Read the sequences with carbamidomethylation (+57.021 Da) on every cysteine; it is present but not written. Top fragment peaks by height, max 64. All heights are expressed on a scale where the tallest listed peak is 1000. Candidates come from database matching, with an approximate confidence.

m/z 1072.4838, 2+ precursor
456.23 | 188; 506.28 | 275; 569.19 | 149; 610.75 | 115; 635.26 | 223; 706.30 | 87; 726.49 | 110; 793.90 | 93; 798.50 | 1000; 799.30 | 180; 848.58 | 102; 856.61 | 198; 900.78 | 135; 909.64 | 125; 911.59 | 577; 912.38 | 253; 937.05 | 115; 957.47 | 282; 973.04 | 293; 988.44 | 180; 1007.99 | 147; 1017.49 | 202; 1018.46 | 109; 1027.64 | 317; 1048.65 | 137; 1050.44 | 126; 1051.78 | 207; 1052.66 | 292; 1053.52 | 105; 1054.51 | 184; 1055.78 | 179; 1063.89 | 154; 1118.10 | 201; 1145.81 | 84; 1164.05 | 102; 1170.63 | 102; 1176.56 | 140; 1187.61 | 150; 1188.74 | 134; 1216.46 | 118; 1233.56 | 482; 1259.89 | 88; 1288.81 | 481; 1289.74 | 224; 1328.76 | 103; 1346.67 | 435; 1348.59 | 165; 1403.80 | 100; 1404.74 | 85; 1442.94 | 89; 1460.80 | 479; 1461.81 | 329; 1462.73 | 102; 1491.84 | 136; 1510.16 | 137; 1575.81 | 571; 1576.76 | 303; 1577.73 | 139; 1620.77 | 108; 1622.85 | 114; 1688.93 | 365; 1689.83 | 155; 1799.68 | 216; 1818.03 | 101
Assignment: YYEIDGDTLYLYETEEK
Estimated confidence: 0.99
Alternatives: n/a
Mods: none | Calculated monoisotopic mass: 2142.9521 Da | Precursor error: +0.4 ppm | Matched intensity: 58% | Bond coverage: 11 of 16 | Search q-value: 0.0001 | Neutral mass: 2142.953 Da | Order not fixed by the main ion series: L9-Y10, T14-K17
Matched peaks:
* 798.50 = y6
* 911.59 = y7
* 1575.81 = y13
* 1233.56 = b10
* 1288.81 = y10
* 1460.80 = y12
* 1346.67 = b11
* 1688.93 = y14
* 1461.81 = y12 isotope
* 1576.76 = y13 isotope
* 957.47 = b8
* 506.28 = y4
* 1289.74 = y10 isotope
* 635.26 = y5
* 456.23 = b3
* 799.30 = y6 isotope
* 1689.83 = y14 isotope
* 1187.61 = y9
* 1491.84 = b12-H2O
* 1188.74 = y9 isotope
* 909.64 = y15++
* 1620.77 = b13-H2O
* 1328.76 = b11-H2O
* 1170.63 = y9-NH3
* 1818.03 = y15
* 1403.80 = y11
* 1404.74 = y11 isotope

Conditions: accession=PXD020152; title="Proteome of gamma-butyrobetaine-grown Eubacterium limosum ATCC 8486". Source species: Eubacterium limosum. Recorded for this sample: strain: ATCC 8486; genome: CP019962.1; material: cells; treatment: gamma-butyrobetaine as growth substrate; dose: 50 mM; medium: defined anaerobic low salt medium. Digestion of the proteins employed trypsin. The spectra were recorded on Orbitrap Fusion. Expect fragment mass errors of up to 0.5 m/z.